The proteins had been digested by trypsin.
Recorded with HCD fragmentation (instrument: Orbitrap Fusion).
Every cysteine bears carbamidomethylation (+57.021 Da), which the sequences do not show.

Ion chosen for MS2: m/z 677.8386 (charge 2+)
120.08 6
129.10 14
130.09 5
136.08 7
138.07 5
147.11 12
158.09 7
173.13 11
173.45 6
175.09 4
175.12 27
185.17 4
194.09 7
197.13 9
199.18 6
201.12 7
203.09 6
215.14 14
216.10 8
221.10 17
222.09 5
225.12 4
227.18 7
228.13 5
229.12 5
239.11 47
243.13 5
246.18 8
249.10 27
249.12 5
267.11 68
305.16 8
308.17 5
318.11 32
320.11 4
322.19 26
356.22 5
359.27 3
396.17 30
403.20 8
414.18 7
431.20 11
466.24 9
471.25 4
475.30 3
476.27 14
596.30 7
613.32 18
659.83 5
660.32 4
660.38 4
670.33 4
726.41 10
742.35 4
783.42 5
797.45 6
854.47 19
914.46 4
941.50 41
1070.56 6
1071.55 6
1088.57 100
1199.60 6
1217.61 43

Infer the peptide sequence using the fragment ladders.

The precursor ion (m/z 677.8386, charge 2+) has a neutral mass of 1353.663 Da.

y ladder from the C-terminus, baseline water + proton = 19.018:
y1 175.12: +156.10 = R
y? 476.27: +301.15 = an unresolved gap
y? 613.32: +137.05 = H
y? 726.41: +113.09 = L/I
y? 797.45: +71.04 = A
y? 854.47: +57.02 = G
y? 941.50: +87.03 = S
y? 1088.57: +147.07 = F
y? 1217.61: +129.04 = E
Whole peptide (MH+) minus the last y ion: 137.06 = H

We read the b series from the N-terminus, starting from a proton (1.007):
b2 267.11: +266.10 = a gap that fits E + H (order open)
b3 414.18: +147.07 = F
b? 742.35: +328.17 = an unresolved gap

Putting the steps together: HEFSGALH<gap 301.15>R. This is not a full sequence. L = Leu or Ile.

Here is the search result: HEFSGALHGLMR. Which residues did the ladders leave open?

301.15 Da is GLM, whose residues add up to 301.146.
Whole peptide: calculated 1353.661 Da, measured 1353.663.

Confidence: high
Fragment assignments: 120.08: F immonium, 158.09: y1-NH3, 175.12: y1, 216.10: int. SGA, 239.11: a2, 249.10: b2-H2O, 267.11: b2, 308.17: int. LHG, 322.19: int. ALH, 396.17: b3-H2O, 414.18: b3, 471.25: y9 2+, 476.27: y4, 596.30: y5-NH3, 613.32: y5, 726.41: y6, 742.35: b7, 797.45: y7, 854.47: y8, 941.50: y9, 1070.56: y10-H2O, 1071.55: y10-NH3, 1088.57: y10, 1199.60: y11-H2O, 1217.61: y11